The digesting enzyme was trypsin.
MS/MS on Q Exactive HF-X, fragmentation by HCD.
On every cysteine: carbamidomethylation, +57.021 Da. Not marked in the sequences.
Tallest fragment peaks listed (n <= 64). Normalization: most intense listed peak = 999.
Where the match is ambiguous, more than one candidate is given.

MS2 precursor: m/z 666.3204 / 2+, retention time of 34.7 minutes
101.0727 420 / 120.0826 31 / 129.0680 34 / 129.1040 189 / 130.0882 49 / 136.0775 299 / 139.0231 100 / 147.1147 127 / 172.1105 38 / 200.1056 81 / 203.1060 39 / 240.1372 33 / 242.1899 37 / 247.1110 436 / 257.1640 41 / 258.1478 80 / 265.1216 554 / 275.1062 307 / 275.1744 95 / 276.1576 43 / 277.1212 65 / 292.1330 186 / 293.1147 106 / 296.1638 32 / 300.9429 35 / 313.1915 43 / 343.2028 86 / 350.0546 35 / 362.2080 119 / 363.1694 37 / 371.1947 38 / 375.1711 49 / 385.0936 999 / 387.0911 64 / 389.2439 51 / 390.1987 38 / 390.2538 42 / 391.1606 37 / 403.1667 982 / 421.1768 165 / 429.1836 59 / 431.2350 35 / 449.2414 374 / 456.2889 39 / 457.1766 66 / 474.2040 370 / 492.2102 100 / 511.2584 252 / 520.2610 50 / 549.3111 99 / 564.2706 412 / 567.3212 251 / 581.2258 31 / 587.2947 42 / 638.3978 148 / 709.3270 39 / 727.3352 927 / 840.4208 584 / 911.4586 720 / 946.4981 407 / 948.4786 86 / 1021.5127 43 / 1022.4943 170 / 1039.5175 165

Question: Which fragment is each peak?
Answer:
b3-H2O 403.1667
y6 727.3352
y8 911.4586
y7 840.4208
a2 265.1216
immonium Q 101.0727
y5 564.2706
y4 449.2414
b4-H2O 474.2040
b2-H2O 275.1062
immonium Y 136.0775
y9-H2O²⁺ 511.2584
y1-H2O 129.1040
internal YQ 292.1330
y9-NH3 1022.4943
b3 421.1768
y9 1039.5175
y1 147.1147
y3 362.2080
b2 293.1147
b4 492.2102
y2 275.1744
internal QA 200.1056
y2-NH3 258.1478
y9²⁺ 520.2610
y1-NH3 130.0882
internal QAL 313.1915
y9-H2O 1021.5127
b5-H2O 587.2947
y2-H2O 257.1640
y6-H2O 709.3270
internal QA-CO 172.1105
internal YQA 363.1694
y4-H2O 431.2350

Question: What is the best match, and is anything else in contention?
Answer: EYQALYDSSQK, near certain, 99%

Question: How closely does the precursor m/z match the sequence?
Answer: The deviation from the calculated m/z of 666.3093 is +16.6 ppm.

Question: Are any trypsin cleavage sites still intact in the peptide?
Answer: Zero missed sites.